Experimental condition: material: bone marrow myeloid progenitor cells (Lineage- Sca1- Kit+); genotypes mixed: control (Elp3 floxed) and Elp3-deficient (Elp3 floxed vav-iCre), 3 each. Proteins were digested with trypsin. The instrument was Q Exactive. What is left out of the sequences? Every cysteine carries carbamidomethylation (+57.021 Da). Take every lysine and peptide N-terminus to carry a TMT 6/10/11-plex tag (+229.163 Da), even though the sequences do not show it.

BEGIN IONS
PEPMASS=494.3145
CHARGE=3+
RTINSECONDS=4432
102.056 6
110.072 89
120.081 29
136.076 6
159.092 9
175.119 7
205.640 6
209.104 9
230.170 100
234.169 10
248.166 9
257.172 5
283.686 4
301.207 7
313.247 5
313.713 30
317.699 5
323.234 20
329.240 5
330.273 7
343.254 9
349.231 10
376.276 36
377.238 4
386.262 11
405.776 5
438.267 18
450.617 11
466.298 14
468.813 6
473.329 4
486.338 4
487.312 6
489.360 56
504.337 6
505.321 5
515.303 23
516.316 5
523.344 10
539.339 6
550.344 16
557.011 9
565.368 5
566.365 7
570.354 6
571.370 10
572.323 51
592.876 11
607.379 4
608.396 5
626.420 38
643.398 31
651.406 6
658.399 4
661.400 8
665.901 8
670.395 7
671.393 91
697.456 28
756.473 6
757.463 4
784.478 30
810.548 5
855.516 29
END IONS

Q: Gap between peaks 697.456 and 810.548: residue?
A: A difference of 113.092 is observed; it matches leucine or isoleucine (L/I), residue mass 113.084.

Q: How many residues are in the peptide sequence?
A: Residues: 10.

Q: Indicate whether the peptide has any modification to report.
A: Modifications to report: none.

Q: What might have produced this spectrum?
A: LGDGVIAHKL (secure, 99%)

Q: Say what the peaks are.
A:
ion	m/z
H immonium	110.072
internal AH	209.104
whole tag	230.170
y3 2+	313.713
b1	343.254
y4 2+	349.231
y5 2+	405.776
a3	487.312
y2	489.360
b3	515.303
internal AHK	566.365
b4	572.323
y3	626.420
a5	643.398
b5	671.393
y4	697.456
b6	784.478
y5	810.548
b7	855.516

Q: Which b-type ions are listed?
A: b1, b3, b4, b5, b6 and b7.

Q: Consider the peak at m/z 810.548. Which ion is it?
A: m/z 810.548 is y5: the last 5 residues (IAHKL), charge 1+.

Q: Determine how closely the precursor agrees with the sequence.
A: Against the calculated m/z of 494.3132, the error is +2.5 ppm.

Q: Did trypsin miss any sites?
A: 1; cleavage was missed after K9.